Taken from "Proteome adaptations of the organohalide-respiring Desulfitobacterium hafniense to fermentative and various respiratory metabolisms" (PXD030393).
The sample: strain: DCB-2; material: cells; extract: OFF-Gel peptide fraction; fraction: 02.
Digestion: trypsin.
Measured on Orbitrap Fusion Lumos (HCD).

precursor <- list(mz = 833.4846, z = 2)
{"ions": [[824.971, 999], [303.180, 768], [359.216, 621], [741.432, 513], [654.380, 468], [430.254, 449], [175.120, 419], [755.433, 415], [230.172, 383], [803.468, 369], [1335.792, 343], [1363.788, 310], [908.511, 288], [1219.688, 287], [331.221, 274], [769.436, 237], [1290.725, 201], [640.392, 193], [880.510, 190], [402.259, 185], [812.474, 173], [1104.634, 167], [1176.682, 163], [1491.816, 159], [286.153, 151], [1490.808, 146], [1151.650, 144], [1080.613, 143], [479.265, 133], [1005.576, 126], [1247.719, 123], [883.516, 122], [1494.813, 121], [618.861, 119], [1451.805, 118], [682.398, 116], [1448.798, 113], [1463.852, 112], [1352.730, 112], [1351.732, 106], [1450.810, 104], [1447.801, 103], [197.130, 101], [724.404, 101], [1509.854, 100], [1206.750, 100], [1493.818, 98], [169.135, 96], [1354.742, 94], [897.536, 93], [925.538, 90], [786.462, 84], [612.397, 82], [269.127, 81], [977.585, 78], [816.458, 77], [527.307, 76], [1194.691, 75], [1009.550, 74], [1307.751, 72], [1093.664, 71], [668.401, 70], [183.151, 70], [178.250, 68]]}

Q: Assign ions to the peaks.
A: 169.14 internal PV-28; 175.12 y1; 197.13 internal PV; 230.17 cleaved tag; 286.15 y2-17; 303.18 y2; 331.22 a1; 359.22 b1; 402.26 a2; 430.25 b2; 527.31 b3; 612.40 a4; 618.86 y10^2+; 640.39 b4; 654.38 y11^2+; 682.40 b10^2+; 724.40 y6-17; 741.43 y6; 769.44 b5; 824.97 prec-17^2+; 880.51 y7-17; 897.54 y7; 908.51 b6-17; 925.54 b6; 1009.55 y8-17; 1104.63 b8-17; 1219.69 y10-17; 1290.73 y11-17; 1307.75 y11; 1335.79 a10; 1363.79 b10

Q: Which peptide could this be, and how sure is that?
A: (+229.16)-EAPLERPVIEQR
Reliability: very high, 99%

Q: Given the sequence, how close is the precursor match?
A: Error in ppm: +8.0 (calculated m/z 833.4779).

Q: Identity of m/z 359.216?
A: Identity of m/z 359.216: b1 - the first residue (E), charge 1+.

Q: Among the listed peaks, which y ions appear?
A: y1, y2, y6, y7, y10 and y11.